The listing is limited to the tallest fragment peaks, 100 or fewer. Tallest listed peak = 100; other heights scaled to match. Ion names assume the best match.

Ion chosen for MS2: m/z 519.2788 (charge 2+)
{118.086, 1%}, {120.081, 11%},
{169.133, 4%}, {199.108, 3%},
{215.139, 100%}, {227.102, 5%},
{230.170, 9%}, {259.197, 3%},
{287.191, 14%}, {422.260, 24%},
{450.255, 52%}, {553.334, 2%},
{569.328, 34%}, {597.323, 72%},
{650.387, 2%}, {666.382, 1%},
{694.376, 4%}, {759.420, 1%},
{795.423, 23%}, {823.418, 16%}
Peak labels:
118.09	y1
215.14	y2
287.19	b1
450.26	b2
597.32	b3
694.38	b4
823.42	b5
259.20	a1
422.26	a2
569.33	a3
666.38	a4
795.42	a5
199.11	int. PE-CO
227.10	int. PE
120.08	immonium F
230.17	whole tag
Putative peptide: [+229.1629]-GYFPEPV
Confidence: secure, 99%
Next best: none in contention
Molecular formula: C48[13C]4H73N8[15N]O13 | Theoretical neutral mass: 1036.5432 Da | Precursor error: -0.2 ppm | Bond coverage: 6 of 6 | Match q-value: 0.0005 | Peptide ends: one end was not made by the enzyme

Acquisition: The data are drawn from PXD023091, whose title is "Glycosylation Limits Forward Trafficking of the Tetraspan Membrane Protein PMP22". This one is from Homo sapiens. Sample details: strain: HEK293; material: cell lysate; treatment: anti-myc co-immunoprecipitation (PMP22 bait); extract: anti-myc immunoprecipitate; method: TMT 6-plex, MudPIT LC-MS/MS. Protease used: trypsin. How were the ions fragmented? By HCD.